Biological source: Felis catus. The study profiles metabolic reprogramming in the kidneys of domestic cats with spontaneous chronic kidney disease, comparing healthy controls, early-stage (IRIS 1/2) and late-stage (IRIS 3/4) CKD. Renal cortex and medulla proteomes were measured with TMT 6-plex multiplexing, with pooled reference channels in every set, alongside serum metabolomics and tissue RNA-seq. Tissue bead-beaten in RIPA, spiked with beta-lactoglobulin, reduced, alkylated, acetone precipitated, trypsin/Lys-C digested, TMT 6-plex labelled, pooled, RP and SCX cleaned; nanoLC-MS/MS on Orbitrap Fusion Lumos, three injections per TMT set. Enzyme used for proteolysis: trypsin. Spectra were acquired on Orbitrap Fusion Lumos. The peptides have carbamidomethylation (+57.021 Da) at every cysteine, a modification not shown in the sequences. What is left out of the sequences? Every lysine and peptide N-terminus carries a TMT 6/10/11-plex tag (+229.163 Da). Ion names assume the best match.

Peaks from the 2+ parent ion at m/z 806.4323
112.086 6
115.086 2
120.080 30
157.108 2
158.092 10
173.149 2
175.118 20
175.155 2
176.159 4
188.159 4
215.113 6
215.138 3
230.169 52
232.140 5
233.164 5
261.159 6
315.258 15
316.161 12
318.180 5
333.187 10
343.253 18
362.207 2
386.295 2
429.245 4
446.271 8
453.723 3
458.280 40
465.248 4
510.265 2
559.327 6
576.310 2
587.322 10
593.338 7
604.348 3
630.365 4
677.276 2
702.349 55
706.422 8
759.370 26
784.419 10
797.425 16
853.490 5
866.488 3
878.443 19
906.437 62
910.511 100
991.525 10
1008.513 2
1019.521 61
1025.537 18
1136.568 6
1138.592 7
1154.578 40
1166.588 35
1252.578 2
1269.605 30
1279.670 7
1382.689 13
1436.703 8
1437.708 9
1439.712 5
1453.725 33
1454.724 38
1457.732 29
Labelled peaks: 175.118 is y1, 232.140 is y2, 333.187 is y3, 446.271 is y4, 593.338 is y5, 706.422 is y6, 853.490 is y7, 910.511 is y8, 1025.537 is y9, 1154.578 is y10, 1269.605 is y11, 343.253 is b1, 458.280 is b2, 587.322 is b3, 702.349 is b4, 759.370 is b5, 906.437 is b6, 1019.521 is b7, 1166.588 is b8, 1279.670 is b9, 157.108 is y1-18, 158.092 is y1-17, 215.113 is y2-17, 316.161 is y3-17, 429.245 is y4-17, 576.310 is y5-17, 1008.513 is y9-17, 1136.568 is y10-18, 1252.578 is y11-17, 315.258 is a1, 559.327 is a3, 878.443 is a6, 991.525 is a7, 1138.592 is a8, 797.425 is precursor-18^2+, 215.138 is internal-IT, 233.164 is internal-FL-28, 261.159 is internal-FL, 318.180 is internal-GFL, 362.207 is internal-FIT, 465.248 is internal-GFLF, 112.086 is immonium R-17, 120.080 is immonium F, 230.169 is whole tag
Top hit: LDEDGFLFITGR, near certain, 99%
Precursor mass error: -0.4 ppm
Share of listed intensity explained: 82%
Organism: Felis catus